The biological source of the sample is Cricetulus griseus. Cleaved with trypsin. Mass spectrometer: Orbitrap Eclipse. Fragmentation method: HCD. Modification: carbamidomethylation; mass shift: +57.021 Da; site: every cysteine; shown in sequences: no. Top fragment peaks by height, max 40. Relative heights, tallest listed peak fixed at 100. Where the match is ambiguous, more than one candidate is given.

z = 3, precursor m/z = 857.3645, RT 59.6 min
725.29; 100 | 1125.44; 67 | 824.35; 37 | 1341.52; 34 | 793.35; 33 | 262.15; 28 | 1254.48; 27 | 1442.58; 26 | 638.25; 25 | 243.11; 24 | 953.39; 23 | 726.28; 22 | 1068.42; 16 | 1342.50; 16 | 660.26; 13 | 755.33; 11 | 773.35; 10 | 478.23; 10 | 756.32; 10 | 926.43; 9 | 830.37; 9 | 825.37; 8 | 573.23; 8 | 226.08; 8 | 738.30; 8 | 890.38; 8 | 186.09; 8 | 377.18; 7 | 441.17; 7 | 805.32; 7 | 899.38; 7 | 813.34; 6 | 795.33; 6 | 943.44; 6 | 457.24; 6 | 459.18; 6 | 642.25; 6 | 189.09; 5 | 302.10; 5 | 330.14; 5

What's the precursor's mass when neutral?
2569.072 Da, i.e. (m/z − 1.00728) × 3.

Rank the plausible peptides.
NQSENSIGLGQTSEGDEVSCTDSR
ID confidence: very high, 99%

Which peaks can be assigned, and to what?
262.15 [y2], 377.18 [y3], 478.23 [y4], 638.25 [y5], 725.29 [y6], 824.35 [y7], 953.39 [y8], 1068.42 [y9], 1125.44 [y10], 1254.48 [y11], 1341.52 [y12], 1442.58 [y13], 899.38 [y17++], 243.11 [b2], 330.14 [b3], 459.18 [b4], 573.23 [b5], 660.26 [b6], 773.35 [b7], 830.37 [b8], 943.44 [b9], 805.32 [y15-H2O++], 890.38 [y17-H2O++], 226.08 [b2-NH3], 441.17 [b4-H2O], 642.25 [b6-H2O], 755.33 [b7-H2O], 756.32 [b7-NH3], 813.34 [b8-NH3], 926.43 [b9-NH3], 186.09 [int. GQ], 189.09 [int. TS], 302.10 [int. EGD]

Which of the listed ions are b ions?
b2, b3, b4, b5, b6, b7, b8 and b9.

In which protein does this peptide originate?
Leucine-rich repeat flightless-interacting protein 1 isoform X16 (Lrrfip1, A0A9J7K4B1), residues 458 to 481; number of other genes with the same peptide: 2.

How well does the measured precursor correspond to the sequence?
Calc. m/z 857.3684, error -4.6 ppm.